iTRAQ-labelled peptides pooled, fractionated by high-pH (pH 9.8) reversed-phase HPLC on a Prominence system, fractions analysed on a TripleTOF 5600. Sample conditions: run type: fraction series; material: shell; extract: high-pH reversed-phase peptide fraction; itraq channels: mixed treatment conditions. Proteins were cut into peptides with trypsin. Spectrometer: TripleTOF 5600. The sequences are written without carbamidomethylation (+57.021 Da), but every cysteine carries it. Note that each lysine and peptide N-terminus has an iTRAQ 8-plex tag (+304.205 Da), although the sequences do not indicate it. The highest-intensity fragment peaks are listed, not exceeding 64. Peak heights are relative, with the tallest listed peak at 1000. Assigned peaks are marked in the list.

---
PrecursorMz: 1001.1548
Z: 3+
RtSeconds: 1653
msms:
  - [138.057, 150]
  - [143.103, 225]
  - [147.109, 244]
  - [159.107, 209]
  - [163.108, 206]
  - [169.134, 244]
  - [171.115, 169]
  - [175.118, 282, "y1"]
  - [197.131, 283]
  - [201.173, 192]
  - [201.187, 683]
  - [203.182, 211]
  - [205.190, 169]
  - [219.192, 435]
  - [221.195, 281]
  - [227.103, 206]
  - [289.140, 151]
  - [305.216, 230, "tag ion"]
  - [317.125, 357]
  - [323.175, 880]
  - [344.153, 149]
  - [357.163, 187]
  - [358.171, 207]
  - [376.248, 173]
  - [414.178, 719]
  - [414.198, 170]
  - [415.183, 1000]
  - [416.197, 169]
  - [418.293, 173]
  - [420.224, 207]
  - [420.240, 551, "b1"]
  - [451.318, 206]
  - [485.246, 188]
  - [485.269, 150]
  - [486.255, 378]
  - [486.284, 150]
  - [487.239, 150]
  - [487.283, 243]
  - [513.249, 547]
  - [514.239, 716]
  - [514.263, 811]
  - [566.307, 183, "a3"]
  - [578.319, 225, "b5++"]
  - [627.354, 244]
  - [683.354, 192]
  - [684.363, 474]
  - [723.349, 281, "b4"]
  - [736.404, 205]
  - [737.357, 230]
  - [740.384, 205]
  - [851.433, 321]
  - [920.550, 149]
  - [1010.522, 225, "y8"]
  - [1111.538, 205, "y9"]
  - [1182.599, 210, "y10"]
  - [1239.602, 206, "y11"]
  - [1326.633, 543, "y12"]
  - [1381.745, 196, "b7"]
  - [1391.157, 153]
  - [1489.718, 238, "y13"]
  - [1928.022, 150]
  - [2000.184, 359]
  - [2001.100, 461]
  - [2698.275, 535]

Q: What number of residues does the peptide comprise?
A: It contains 21 residues.

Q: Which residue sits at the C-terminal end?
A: Arginine [R].

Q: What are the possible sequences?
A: DSSEKPEMYSGATSSVWTQFR, probability 0.99